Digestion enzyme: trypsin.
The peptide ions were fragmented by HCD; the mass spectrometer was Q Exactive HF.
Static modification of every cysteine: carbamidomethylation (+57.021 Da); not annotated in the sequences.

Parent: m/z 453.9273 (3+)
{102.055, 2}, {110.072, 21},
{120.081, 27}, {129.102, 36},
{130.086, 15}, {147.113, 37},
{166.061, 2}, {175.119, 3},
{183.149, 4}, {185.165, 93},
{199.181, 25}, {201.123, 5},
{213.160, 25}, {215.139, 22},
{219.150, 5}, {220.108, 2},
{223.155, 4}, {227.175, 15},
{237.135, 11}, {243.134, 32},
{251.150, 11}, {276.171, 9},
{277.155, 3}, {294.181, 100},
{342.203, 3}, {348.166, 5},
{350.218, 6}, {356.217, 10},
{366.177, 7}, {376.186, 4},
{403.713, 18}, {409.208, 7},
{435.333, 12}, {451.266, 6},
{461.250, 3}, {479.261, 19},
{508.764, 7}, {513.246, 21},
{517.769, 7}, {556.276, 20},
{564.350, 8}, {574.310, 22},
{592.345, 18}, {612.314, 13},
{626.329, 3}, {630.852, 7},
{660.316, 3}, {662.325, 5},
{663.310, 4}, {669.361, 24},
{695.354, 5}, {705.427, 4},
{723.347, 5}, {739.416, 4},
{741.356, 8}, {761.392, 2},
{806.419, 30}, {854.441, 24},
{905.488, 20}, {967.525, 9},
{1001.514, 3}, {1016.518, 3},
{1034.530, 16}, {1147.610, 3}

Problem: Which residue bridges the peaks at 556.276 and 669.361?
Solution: Taking the difference yields 113.085, in agreement with leucine or isoleucine (L/I), residue mass 113.084.

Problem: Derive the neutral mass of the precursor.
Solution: First m/z − 1.00728, then × 3: 1358.760 Da.

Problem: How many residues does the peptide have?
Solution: Number of residues: 11.

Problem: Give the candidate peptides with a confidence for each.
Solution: VLLEVHLFDFK [high]

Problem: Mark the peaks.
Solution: 294.181 y2, 185.165 a2, 147.113 y1, 129.102 y1-H2O, 243.134 int(LE), 806.419 y6, 120.081 F immonium, 199.181 int(LL-CO), 213.160 b2, 669.361 y5, 574.310 y9 2+, 215.139 int(LE-CO), 110.072 H immonium, 513.246 int(HLFD), 905.488 y7, 556.276 y4, 479.261 int(LEVH), 403.713 y6 2+, 1034.530 y8, 130.086 y1-NH3, 227.175 int(LL), 251.150 int(HL), 237.135 int(VH), 356.217 int(LLE), 276.171 y2-H2O, 630.852 y10 2+, 366.177 int(EVH), 409.208 y3, 508.764 y8-H2O 2+, 517.769 y8 2+, 350.218 int(VHL), 348.166 int(EVH-H2O), 376.186 int(LFD), 223.155 int(HL-CO), 277.155 y2-NH3, 342.203 int(LEV), 1016.518 y8-H2O, 1147.610 y9, 102.055 E immonium